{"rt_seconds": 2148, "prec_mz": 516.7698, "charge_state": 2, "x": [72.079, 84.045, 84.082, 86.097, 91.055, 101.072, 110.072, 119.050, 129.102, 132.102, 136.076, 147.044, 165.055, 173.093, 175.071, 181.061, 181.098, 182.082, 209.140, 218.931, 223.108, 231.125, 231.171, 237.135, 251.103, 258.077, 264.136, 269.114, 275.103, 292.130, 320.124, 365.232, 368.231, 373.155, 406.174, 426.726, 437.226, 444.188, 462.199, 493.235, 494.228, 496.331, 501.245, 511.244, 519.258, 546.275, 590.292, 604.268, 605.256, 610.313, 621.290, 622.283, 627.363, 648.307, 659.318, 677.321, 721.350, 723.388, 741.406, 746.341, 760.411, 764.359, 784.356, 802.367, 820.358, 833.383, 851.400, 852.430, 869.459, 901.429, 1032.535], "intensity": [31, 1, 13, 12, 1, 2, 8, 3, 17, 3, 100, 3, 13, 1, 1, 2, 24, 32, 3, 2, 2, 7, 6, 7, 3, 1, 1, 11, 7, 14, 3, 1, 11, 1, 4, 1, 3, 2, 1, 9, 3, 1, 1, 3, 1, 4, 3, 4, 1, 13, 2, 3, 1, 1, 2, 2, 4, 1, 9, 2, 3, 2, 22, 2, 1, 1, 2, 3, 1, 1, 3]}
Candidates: {"YQNMKHVI": "99%"}
Mass error: +2.7 ppm | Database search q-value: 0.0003 | Protein: snRNA-activating protein complex subunit 1 (SNAPC1, Q16533) | Protein's organism: Homo sapiens | Precursor neutral mass: 1031.525 Da | Stretches of unproven order: none
Fragment assignments:
m/z 72.079: immonium V
m/z 84.045: immonium Q-NH3
m/z 84.082: immonium K-NH3
m/z 86.097: immonium L/I
m/z 101.072: immonium Q
m/z 110.072: immonium H
m/z 132.102: y1+
m/z 136.076: immonium Y
m/z 209.140: internal-HV-CO
m/z 231.171: y2+
m/z 237.135: internal-HV
m/z 264.136: a2+
m/z 275.103: b2-NH3+
m/z 292.130: b2+
m/z 365.232: internal-KHV
m/z 368.231: y3+
m/z 406.174: b3+
m/z 426.726: y7-NH3++
m/z 496.331: y4+
m/z 511.244: internal-NMKH
m/z 627.363: y5+
m/z 741.406: y6+
m/z 784.356: b6-H2O+
m/z 802.367: b6+
m/z 852.430: y7-NH3+
m/z 869.459: y7+
m/z 901.429: b7+
m/z 1032.535: p+

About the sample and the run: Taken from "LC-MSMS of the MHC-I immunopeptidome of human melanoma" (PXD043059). The sample was taken from Homo sapiens. The sample: extract: MHC class I immunoprecipitated peptides. These are peptides measured without any protease digest. Source instrument: orbitrap.